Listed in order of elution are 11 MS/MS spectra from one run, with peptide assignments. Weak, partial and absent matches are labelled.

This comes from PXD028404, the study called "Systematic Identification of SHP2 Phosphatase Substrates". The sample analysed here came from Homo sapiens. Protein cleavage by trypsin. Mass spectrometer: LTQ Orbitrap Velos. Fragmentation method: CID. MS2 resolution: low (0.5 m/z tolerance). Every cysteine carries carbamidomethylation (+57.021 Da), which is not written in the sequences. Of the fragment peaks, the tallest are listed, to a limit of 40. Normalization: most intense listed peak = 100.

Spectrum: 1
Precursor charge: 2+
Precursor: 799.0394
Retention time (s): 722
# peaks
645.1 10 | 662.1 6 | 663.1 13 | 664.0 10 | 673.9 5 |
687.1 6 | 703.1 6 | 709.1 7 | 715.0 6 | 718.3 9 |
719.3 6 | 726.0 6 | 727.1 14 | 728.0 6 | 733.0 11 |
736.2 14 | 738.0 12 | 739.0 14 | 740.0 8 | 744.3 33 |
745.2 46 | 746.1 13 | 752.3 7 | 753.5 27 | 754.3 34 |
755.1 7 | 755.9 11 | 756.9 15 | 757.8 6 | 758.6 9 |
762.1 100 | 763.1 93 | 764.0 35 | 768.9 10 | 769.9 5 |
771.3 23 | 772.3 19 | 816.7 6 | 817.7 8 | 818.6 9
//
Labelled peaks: no ion series assigned
Best candidate: unknown
Neutral mass: 1596.064 Da

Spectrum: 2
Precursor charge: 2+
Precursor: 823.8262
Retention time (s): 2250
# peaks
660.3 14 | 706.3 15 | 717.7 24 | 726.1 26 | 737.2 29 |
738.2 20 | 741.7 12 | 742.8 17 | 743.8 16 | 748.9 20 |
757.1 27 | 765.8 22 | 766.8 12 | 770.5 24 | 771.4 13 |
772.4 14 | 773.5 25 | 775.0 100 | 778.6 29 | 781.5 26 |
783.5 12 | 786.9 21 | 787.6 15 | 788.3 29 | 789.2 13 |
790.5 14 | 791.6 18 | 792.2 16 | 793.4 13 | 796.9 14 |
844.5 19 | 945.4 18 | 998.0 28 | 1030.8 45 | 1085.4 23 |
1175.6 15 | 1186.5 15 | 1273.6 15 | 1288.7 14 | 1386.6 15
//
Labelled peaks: 706.3 [y5]; 775.0 [precursor-H3PO4++]; 1085.4 [y8]; 1175.6 [y10-H3PO4]; 1186.5 [y9]; 1273.6 [y10]; 1386.6 [y11]
Best candidate: LM[Oxidation]LSTSEYS[Phospho]QS[Phospho]PK
P(correct): 0.55
Runners-up: LM[Oxidation]LSTS[Phospho]EYSQS[Phospho]PK (0.15); LM[Oxidation]LSTSEY[Phospho]SQS[Phospho]PK (0.15)
Neutral mass: 1645.638 Da

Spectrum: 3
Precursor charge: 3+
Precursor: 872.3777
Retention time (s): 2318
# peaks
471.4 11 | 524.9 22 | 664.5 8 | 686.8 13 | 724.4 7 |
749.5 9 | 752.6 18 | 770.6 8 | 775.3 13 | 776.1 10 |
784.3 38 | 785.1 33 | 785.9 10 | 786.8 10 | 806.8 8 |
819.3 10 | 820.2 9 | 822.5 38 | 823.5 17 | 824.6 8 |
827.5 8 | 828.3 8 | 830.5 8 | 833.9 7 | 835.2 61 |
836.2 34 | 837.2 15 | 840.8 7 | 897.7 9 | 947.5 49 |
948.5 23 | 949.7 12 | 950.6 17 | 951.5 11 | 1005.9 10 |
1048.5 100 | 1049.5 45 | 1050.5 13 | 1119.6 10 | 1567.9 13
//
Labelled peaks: 471.4 [y5]; 524.9 [y10++]; 664.5 [b6]; 724.4 [y8-H3PO4]; 784.3 [b15++]; 786.8 [y15++]; 822.5 [y8]; 823.5 [y8 13C]; 830.5 [b8-H2O]; 835.2 [y16++]; 897.7 [b17++]; 947.5 [b9]; 948.5 [b9 13C]; 950.6 [y10-H3PO4]; 951.5 [y9]; 1048.5 [y10]; 1049.5 [y10 13C]; 1119.6 [y11]; 1567.9 [b15]
Best candidate: SRSAM[Oxidation]DSPVPASM[Oxidation]FAPEPSS[Phospho]PGAAR
P(correct): 0.75
Runners-up: SRSAM[Oxidation]DSPVPASM[Oxidation]FAPEPS[Phospho]SPGAAR (0.15)
Neutral mass: 2614.111 Da

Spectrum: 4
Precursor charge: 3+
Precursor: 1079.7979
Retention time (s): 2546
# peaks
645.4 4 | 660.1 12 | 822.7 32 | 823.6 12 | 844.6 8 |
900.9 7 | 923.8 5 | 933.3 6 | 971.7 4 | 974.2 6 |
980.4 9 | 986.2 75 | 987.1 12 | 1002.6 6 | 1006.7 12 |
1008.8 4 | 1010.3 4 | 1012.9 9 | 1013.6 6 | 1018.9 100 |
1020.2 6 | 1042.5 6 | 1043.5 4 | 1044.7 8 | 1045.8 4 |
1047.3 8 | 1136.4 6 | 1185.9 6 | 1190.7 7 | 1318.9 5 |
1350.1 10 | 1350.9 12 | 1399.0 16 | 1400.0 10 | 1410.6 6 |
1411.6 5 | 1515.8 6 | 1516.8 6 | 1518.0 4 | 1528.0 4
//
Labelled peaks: 660.1 [y13++]; 822.7 [y16++]; 844.6 [y8]; 986.2 [y26+++]; 1018.9 [y27+++]; 1047.3 [precursor-H3PO4+++]; 1350.1 [y24++]; 1399.0 [y25++]
Best candidate: IAPCPSQDS[Phospho]LY[Phospho]SDPLDSTSAQAGEGVQRK
P(correct): 0.25
Runners-up: IAPCPSQDS[Phospho]LYS[Phospho]DPLDSTSAQAGEGVQRK (0.15); IAPCPS[Phospho]QDSLY[Phospho]SDPLDSTSAQAGEGVQRK (0.15); IAPCPS[Phospho]QDSLYS[Phospho]DPLDSTSAQAGEGVQRK (0.15)
Neutral mass: 3236.372 Da

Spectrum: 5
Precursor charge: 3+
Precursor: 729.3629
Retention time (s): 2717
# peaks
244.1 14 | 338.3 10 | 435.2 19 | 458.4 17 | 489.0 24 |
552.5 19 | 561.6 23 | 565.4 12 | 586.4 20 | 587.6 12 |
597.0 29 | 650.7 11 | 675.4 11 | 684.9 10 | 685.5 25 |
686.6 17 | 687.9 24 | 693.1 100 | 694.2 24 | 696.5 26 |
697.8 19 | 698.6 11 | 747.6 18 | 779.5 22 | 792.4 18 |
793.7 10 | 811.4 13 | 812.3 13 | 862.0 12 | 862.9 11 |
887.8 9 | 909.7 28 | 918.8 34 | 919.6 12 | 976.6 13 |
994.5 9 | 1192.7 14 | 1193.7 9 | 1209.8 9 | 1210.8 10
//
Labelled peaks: no ion series assigned
Best candidate: none found
Neutral mass: 2185.067 Da

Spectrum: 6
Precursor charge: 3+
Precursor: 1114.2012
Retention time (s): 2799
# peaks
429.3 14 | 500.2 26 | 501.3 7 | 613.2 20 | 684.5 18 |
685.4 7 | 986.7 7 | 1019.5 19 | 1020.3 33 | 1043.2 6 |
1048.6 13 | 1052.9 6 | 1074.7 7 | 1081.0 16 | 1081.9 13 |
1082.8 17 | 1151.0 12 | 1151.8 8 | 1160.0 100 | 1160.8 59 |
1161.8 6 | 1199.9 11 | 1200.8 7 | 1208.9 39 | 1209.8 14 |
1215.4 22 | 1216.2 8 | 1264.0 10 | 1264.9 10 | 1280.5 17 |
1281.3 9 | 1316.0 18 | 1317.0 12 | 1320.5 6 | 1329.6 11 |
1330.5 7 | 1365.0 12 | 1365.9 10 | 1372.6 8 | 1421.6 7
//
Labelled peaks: 429.3 [b4]; 500.2 [b5]; 501.3 [b5 13C]; 613.2 [b6]; 684.5 [b7]; 685.4 [b7 13C]; 1019.5 [y21++]; 1082.8 [y23-H3PO4++]; 1151.0 [b24++ or y24-H2O++]; 1160.0 [y24++]; 1208.9 [y25++]; 1280.5 [y27-H3PO4++]; 1316.0 [y28-H3PO4++]; 1329.6 [y27++]; 1365.0 [y28++]; 1421.6 [y29++]
Best candidate: [Acetyl]-ADEAALALQPGGS[Phospho]PSAAGADREAASSPAGEPLRK
P(correct): 0.80
Runners-up: [Acetyl]-ADEAALALQPGGSPSAAGADREAASS[Phospho]PAGEPLRK (0.10)
Neutral mass: 3339.582 Da

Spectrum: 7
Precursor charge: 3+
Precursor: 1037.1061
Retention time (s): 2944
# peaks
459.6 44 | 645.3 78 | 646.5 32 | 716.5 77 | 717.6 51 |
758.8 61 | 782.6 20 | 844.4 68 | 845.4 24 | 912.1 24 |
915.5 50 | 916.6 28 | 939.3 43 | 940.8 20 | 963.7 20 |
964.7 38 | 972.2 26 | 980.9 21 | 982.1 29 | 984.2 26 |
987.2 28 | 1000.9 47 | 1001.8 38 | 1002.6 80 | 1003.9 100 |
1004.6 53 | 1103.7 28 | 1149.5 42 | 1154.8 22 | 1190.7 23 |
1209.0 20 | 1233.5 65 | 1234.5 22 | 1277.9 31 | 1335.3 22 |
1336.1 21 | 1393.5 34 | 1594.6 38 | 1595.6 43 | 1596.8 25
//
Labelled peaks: 459.6 [y4]; 645.3 [y6]; 646.5 [y6 13C]; 716.5 [y7]; 758.8 [y15++]; 844.4 [y8]; 845.4 [y8 13C]; 915.5 [y9]; 916.6 [y9 13C]; 972.2 [y18-H2O++]; 980.9 [y18++]; 1002.6 [y10]; 1003.9 [b17++]; 1004.6 [precursor-H3PO4+++]; 1103.7 [y11]; 1149.5 [b10]; 1190.7 [y12]; 1233.5 [b22++]; 1594.6 [b13]; 1595.6 [b13 13C]
Best candidate: IAPCPS[Phospho]QDSLY[Phospho]SDPLDSTSAQAGEGVQR
P(correct): 0.30
Runners-up: IAPCPS[Phospho]QDSLYS[Phospho]DPLDSTSAQAGEGVQR (0.25); IAPCPSQDS[Phospho]LY[Phospho]SDPLDSTSAQAGEGVQR (0.10); IAPCPSQDS[Phospho]LYS[Phospho]DPLDSTSAQAGEGVQR (0.10)
Neutral mass: 3108.296 Da

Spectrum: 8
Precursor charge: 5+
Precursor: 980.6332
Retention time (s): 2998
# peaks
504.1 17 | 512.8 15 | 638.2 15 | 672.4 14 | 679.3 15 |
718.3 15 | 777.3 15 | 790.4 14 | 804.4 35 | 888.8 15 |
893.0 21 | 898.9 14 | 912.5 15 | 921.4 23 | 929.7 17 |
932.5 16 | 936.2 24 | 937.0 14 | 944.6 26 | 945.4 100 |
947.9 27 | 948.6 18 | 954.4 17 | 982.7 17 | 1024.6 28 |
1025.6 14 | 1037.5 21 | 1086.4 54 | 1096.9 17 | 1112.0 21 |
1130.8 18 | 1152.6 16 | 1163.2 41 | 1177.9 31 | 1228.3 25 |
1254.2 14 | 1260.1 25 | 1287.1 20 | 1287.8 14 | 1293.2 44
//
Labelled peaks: no ion series assigned
Best candidate: no reliable match
Neutral mass: 4898.130 Da

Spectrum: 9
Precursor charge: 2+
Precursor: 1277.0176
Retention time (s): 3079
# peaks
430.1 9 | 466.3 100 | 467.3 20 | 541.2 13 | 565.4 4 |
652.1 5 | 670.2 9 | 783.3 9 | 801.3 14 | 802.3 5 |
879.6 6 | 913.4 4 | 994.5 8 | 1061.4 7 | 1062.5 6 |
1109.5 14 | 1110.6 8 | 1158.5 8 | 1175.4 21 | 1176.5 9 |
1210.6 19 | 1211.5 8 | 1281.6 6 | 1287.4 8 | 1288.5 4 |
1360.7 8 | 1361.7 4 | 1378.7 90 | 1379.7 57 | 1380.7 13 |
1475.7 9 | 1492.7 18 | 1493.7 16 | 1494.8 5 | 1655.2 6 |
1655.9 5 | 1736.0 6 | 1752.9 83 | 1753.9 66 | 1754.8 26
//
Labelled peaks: 466.3 [y4]; 467.3 [y4 13C]; 541.2 [b4-H2O]; 565.4 [y5]; 670.2 [b5-H2O]; 783.3 [b6-H2O]; 801.3 [b6]; 802.3 [b6 13C]; 879.6 [y7]; 994.5 [y8]; 1061.4 [b8]; 1109.5 [y9]; 1110.6 [y9 13C]; 1158.5 [b9-NH3]; 1175.4 [b9]; 1176.5 [b9 13C]; 1210.6 [y10]; 1211.5 [y10 13C]; 1281.6 [y11]; 1378.7 [y12]; 1379.7 [y12 13C]; 1475.7 [y13-NH3]; 1492.7 [y13]; 1493.7 [y13 13C]; 1655.9 [y14]; 1752.9 [y15]; 1753.9 [y15 13C]
Best candidate: EEGY[Phospho]ELPYNPATDDY[Phospho]AVPPPR
P(correct): 0.99
Molecular formula: C108H155N25O43P2 | Theoretical neutral mass: 2552.0186 Da | Neutral mass: 2552.021 Da

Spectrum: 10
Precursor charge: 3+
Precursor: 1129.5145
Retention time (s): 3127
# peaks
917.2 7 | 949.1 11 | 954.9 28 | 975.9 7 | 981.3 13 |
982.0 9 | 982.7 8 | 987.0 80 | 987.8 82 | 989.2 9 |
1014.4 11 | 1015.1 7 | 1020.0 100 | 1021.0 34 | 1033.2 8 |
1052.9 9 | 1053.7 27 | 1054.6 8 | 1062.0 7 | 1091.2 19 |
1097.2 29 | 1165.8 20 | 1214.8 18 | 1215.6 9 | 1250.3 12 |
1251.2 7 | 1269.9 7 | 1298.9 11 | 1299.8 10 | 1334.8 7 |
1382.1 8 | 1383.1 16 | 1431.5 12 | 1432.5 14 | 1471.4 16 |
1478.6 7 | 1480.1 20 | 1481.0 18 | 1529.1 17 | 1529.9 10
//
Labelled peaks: 987.0 [y27-H3PO4+++ or y26+++]; 1053.7 [y18++]; 1097.2 [precursor-H3PO4+++]; 1165.8 [y21-H3PO4++ or y20++]; 1214.8 [y21++]; 1250.3 [y22++]; 1298.9 [y23++]; 1382.1 [y24++]; 1431.5 [y25++ or y26-H3PO4++]; 1432.5 [b25++]; 1480.1 [y26++]; 1529.1 [y27++]
Best candidate: TQTPPVS[Phospho]PAPQPTEERLPSS[Phospho]PVYEDAASFK
P(correct): 0.50
Runners-up: TQTPPVS[Phospho]PAPQPTEERLPSSPVYEDAAS[Phospho]FK (0.20); TQTPPVS[Phospho]PAPQPTEERLPS[Phospho]SPVYEDAASFK (0.10)
Neutral mass: 3385.522 Da

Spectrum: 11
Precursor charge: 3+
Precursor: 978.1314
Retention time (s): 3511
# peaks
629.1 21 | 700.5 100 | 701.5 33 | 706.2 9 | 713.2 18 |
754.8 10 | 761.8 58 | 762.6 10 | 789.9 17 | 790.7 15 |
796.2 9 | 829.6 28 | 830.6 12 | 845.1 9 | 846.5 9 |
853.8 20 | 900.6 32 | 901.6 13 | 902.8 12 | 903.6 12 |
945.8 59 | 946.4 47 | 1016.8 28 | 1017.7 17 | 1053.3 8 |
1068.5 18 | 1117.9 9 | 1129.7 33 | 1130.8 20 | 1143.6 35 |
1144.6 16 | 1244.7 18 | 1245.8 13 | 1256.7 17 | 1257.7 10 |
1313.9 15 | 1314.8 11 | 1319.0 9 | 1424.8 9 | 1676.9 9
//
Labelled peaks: 629.1 [y10++]; 700.5 [y6]; 701.5 [y6 13C]; 706.2 [b14-H3PO4++]; 713.2 [y12++]; 754.8 [b14++ or b15-H3PO4++]; 761.8 [y13++]; 789.9 [b16-H3PO4++]; 796.2 [y14-H3PO4++]; 829.6 [y7]; 830.6 [y7 13C]; 845.1 [y14++]; 846.5 [b17-H3PO4++]; 900.6 [y8]; 901.6 [y8 13C]; 945.8 [precursor-H3PO4+++]; 1016.8 [b10]; 1017.7 [b10 13C]; 1068.5 [b20-H3PO4++]; 1129.7 [b11]; 1130.8 [b11 13C]; 1143.6 [y9]; 1144.6 [y9 13C]; 1244.7 [b12]; 1245.8 [b12 13C]; 1256.7 [y10]; 1257.7 [y10 13C]; 1424.8 [y12]; 1676.9 [b16]
Best candidate: LPSPPGPQELLDS[Phospho]PPALY[Phospho]AEPLDSLR
P(correct): 0.90
Molecular formula: C126H200N30O46P2 | Theoretical neutral mass: 2931.3708 Da | Neutral mass: 2931.372 Da